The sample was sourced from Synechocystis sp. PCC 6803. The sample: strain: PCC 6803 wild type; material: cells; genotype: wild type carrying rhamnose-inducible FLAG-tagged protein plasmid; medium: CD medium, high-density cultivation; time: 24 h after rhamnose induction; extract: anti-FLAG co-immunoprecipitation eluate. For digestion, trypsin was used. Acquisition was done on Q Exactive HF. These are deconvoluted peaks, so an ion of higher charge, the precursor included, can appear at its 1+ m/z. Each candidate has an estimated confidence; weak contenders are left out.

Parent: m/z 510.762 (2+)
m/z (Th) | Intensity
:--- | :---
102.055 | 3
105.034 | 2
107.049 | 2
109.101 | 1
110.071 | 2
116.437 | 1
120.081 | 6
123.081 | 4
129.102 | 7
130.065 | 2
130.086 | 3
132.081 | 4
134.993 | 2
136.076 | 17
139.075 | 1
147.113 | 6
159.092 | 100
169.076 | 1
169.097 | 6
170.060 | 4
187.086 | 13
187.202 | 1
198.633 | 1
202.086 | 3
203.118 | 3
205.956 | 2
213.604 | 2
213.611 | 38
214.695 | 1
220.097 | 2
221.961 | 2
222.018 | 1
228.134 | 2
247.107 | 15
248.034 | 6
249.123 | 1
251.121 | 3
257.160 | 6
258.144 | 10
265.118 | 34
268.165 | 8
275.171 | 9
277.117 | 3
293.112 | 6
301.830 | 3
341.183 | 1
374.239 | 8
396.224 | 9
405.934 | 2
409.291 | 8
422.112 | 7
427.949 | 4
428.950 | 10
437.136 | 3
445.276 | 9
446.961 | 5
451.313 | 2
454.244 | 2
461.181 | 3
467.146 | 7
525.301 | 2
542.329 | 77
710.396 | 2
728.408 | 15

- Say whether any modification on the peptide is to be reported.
  No modification to report.

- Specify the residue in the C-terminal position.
  Residue: lysine (K).

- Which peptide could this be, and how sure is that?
  1. EYWPAVQK: secure, 99%

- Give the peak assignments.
  102.06 is a1 | 129.10 is y1-H2O | 130.09 is y1-NH3 | 136.08 is imm. Y | 147.11 is y1 | 159.09 is imm. W | 169.10 is internal PA | 228.13 is internal VQ | 257.16 is y2-H2O | 258.14 is y2-NH3 | 265.12 is a2 | 268.17 is internal PAV | 275.17 is y2 | 293.11 is b2 | 374.24 is y3 | 396.22 is internal PAVQ | 445.28 is y4 | 454.24 is internal WPAV | 461.18 is b3-H2O | 525.30 is y5-NH3 | 542.33 is y5 | 728.41 is y6

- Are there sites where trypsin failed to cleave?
  No site was missed.

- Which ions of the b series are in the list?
  b2.

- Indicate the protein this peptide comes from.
  Elongation factor G 1 (fusA, P28371), residues 534 to 541.

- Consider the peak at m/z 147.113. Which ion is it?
  m/z 147.113 is due to y1, that is, the last residue (K), charge 1+.